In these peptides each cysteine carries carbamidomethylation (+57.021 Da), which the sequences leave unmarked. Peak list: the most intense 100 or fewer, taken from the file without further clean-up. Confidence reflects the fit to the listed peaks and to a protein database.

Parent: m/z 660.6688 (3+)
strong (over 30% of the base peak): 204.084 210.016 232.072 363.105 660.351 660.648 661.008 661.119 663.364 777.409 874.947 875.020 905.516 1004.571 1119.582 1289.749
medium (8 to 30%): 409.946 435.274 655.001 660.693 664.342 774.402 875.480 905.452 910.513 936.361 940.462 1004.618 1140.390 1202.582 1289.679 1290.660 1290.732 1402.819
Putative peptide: CAMQSLGLDVKNPMIFR (very high)
Mods: only the fixed ones
Molecular formula: C85H142N24O24S3
Mass error: +2.8 ppm
Intensity explained: 36%
Cleavages seen: 8 of 16
Labelled peaks:
| m/z | ion |
|---|---|
| 777.409 | y6 |
| 663.364 | y5 |
| 1004.571 | y8 |
| 1119.582 | y9 |
| 905.516 | y7 |
| 204.084 | a2 |
| 874.947 | y15++ |
| 232.072 | b2 |
| 435.274 | y3 |
| 655.001 | p-NH3+++ |
| 1289.679 | y11 |

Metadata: Digestion: trypsin.